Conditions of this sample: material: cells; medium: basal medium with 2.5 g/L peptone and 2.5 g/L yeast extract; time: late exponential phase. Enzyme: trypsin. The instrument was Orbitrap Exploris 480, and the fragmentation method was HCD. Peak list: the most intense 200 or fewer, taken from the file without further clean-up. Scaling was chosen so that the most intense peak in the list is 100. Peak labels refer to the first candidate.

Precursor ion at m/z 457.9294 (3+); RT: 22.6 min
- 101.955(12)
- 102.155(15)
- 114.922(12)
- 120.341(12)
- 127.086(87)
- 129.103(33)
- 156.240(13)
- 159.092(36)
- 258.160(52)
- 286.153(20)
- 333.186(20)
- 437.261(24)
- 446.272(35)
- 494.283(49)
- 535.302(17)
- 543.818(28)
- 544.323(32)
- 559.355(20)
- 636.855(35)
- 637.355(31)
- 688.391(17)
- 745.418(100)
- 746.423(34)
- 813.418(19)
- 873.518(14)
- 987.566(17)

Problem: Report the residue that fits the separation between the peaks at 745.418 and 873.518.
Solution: The gap equals 128.100 and corresponds to lysine (K), which has a residue mass of 128.095.

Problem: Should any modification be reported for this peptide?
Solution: No, none to report.

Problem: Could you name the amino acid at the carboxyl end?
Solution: R, that is, arginine.

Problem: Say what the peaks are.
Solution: imm(W) (159.092), a2+ (258.160), b2+ (286.153), y3+ (333.186), y8++ (437.261), y4+ (446.272), y9++ (494.283), y10-NH3++ (535.302), y10++ (543.818), y10++ M+1 (544.323), y5+ (559.355), y11++ (636.855), y11++ M+1 (637.355), y6+ (688.391), y7+ (745.418), y7+ M+1 (746.423), b7+ (813.418), y8+ (873.518), y9+ (987.566)

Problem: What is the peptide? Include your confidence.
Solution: VWVNKGEILTGR (confidence 99%)

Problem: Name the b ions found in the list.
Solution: b2 and b7.

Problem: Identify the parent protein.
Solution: Small ribosomal subunit protein uS3 (rpsC, A0A4P9C8C9), residues 200 to 211.